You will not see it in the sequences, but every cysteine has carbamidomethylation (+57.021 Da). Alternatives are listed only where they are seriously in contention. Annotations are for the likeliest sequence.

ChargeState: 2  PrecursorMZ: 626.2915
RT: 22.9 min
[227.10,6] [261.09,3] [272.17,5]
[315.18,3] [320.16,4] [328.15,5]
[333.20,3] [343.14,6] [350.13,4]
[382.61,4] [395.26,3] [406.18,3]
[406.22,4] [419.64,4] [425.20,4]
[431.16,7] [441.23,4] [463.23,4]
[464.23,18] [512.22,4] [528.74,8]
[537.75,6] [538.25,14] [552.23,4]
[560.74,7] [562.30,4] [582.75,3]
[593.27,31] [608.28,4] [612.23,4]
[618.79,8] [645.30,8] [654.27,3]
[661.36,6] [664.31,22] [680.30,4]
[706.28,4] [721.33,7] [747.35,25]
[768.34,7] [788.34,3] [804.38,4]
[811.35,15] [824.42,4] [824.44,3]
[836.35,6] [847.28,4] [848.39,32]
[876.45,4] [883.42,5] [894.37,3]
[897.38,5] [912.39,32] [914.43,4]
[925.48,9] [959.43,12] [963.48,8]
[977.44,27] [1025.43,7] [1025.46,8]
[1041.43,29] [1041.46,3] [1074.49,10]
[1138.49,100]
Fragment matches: 227.10: internal PE, 261.09: internal EM, 315.18: y3-H2O, 406.18: y7^2, 441.23: b4, 464.23: y4, 512.22: y9-H2O^2, 560.74: y10-H2O^2, 593.27: y5, 664.31: y6, 747.35: y7-CH4SO, 788.34: b7, 811.35: y7, 848.39: y8-CH4SO, 894.37: y8-H2O, 912.39: y8, 977.44: y9-CH4SO, 1041.43: y9, 1074.49: y10-CH4SO, 1138.49: y10
Call: IPETM[Oxidation]AEMGTR, confident
PTMs: oxidation on M5
Elemental formula: C50H86N14O19S2
Calculated monoisotopic mass: 1250.5635 Da
Precursor error: +3.9 ppm
Explained intensity: 61%
Backbone bonds with an ion: 7 of 10
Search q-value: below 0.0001

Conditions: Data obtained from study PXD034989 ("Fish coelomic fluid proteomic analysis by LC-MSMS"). For digestion, trypsin was used. Note that the instrument was timsTOF Pro.